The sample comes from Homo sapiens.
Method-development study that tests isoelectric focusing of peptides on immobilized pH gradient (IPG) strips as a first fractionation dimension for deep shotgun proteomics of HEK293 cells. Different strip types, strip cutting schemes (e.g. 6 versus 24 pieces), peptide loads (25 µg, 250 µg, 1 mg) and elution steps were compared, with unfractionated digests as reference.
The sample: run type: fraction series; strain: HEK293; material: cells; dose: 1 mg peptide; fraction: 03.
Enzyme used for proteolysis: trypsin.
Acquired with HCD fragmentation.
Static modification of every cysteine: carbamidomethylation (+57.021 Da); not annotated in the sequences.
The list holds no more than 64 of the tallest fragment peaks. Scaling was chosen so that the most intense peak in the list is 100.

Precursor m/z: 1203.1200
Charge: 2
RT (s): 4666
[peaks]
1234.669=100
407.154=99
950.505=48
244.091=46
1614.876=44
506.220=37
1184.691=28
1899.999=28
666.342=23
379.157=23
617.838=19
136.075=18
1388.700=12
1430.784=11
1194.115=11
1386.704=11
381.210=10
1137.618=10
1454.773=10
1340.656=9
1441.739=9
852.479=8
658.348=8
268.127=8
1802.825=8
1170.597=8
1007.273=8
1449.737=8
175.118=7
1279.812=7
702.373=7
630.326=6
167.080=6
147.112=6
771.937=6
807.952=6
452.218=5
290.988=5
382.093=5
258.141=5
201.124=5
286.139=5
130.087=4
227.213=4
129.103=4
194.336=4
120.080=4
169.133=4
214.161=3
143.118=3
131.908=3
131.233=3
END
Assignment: [Carbamyl]-AEYVPSTPSPVPPSTPLLSAHSK
Assignment confidence: 90%
Lower-ranked matches: none close
Modified residues: carbamylation on the N-terminus | Chemical formula: C108H169N27O35 | Calculated mass: 2404.2274 Da | Bond coverage: 9 of 22 | Measured neutral mass: 2404.225 Da | Residues whose order the peaks leave open: A1-E2, P5-T7, P8-S9, P10-V11, P13-T15, P16-S22
Explained peaks:
- y_1, 147.112
- y_8, 852.479
- y_11, 1137.618
- y_12, 1234.669
- y_12(2+), 617.838
- y_14, 1430.784
- y_16, 1614.876
- y_19, 1899.999
- y_19(2+), 950.505
- b_2, 244.091
- b_3, 407.154
- b_4, 506.220
- y_1-H2O, 129.103
- y_1-NH3, 130.087
- a_3, 379.157
- precursor-H2O(2+), 1194.115
- internal LS, 201.124
- internal PST-H2O, 268.127
- internal PST, 286.139
- internal PSPV, 381.210
- imm. Y, 136.075